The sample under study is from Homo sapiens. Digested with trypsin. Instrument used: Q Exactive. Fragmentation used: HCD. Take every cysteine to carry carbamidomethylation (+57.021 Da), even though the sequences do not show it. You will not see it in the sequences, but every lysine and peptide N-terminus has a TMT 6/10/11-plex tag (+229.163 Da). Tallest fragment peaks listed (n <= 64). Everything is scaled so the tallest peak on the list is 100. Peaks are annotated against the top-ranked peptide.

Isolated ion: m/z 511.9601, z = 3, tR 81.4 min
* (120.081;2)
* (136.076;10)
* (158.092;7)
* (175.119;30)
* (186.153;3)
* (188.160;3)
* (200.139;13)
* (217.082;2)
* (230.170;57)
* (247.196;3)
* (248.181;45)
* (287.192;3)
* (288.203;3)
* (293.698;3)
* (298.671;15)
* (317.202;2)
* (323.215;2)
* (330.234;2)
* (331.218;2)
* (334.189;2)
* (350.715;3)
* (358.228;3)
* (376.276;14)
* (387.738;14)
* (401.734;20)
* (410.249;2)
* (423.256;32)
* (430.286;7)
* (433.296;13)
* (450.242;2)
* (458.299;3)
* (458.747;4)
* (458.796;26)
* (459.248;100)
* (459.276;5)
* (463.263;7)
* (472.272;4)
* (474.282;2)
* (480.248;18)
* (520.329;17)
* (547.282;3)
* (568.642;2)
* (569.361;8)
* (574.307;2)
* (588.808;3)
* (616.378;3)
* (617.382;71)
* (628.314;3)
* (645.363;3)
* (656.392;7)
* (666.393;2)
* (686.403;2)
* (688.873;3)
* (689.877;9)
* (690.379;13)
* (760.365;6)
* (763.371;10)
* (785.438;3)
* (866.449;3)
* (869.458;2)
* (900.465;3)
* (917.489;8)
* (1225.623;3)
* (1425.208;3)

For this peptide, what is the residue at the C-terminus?
It is lysine (K).

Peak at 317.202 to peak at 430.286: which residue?
A difference of 113.084 is observed; it matches leucine or isoleucine (L/I), residue mass 113.084.

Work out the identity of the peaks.
- y1 +K, 376.276
- y2 +G, 433.296
- y3 +S, 520.329
- y4 +P, 617.382
- b1 +S, 317.202
- b2 +L, 430.286
- b3^2+ +R, 293.698
- b5^2+ +SE, 401.734
- b6 +D, 917.489
- b6^2+, 459.248
- b3-NH3, 569.361
- b4-NH3, 656.392
- b5-NH3, 785.438
- b6-NH3, 900.465
- b6-H2O^2+, 450.242
- internal SE, 217.082
- intact tag, 230.170

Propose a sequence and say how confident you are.
SLRSEDPSGK (99%)

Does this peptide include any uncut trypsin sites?
1 missed, following R3.